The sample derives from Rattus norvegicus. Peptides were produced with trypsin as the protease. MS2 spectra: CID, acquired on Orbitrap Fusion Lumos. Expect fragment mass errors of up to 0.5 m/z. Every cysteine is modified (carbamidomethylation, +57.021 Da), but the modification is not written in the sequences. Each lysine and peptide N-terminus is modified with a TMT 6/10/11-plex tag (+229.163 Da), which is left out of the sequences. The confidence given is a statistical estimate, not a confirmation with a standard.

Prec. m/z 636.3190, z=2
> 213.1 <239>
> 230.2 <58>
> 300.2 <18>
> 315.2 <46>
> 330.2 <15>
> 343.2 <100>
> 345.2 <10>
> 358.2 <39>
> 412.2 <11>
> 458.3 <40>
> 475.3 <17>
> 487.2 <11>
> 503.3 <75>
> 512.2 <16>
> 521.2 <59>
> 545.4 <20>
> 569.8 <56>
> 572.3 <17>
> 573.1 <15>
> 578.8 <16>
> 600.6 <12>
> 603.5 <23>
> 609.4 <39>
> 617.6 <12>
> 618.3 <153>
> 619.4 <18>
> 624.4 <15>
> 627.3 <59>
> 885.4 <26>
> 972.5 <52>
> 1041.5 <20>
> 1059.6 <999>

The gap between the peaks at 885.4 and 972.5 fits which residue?
Here the gap is 87.1, a match for serine (S) with its residue mass of 87.0.

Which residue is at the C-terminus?
P, proline.

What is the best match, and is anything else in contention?
QEPETASSPP
Confidence in the match: 0.99
Competing matches: none close

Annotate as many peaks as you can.
1059.6 [b8] | 213.1 [y2] | 627.3 [precursor-H2O^2+] | 972.5 [b7] | 458.3 [y5] | 358.2 [b1] | 885.4 [b6] | 1041.5 [b8-H2O] | 300.2 [y3] | 330.2 [a1]

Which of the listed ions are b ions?
b1, b6, b7 and b8.

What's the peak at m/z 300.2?
The peak at m/z 300.2 is the ion y3, which here means the last 3 residues (SPP), charge 1+.

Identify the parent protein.
Small ribosomal subunit protein mS23 (Mrps23, D3ZIN7), residues 168 to 177.

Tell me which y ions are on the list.
y2, y3 and y5.